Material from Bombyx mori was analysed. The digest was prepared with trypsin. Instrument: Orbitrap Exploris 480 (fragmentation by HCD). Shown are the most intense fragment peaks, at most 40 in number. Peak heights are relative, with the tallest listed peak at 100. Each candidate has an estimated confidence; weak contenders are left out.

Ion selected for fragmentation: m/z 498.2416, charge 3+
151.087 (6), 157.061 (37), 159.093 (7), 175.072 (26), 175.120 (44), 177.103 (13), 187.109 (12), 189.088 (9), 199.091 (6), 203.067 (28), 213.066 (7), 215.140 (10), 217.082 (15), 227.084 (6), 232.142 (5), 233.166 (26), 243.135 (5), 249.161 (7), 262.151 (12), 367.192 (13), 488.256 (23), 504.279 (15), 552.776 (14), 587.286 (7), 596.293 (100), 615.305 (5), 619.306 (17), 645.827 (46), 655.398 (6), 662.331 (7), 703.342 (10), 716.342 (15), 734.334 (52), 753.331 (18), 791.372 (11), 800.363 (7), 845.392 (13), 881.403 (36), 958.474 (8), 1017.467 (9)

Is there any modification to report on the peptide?
No, none.

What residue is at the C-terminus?
It is arginine (R).

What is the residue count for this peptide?
Peptide length = 12 residues.

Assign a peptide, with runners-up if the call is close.
SDVSELETWRDR (confident, 99%)

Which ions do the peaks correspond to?
159.09,imm W
175.07,a2
175.12,y1
187.11,int(VS)
189.09,int(SE-CO)
203.07,b2
215.14,int(EL-CO)
217.08,int(SE)
243.14,int(EL)
367.19,y5++
488.26,y7++
552.78,y8++
587.29,y9-H2O++
596.29,y9++
615.31,y4-NH3
645.83,y10++
703.34,y11++
845.39,y6-NH3
958.47,y7-NH3

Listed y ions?
y1, y5, y7, y8, y9, y10 and y11.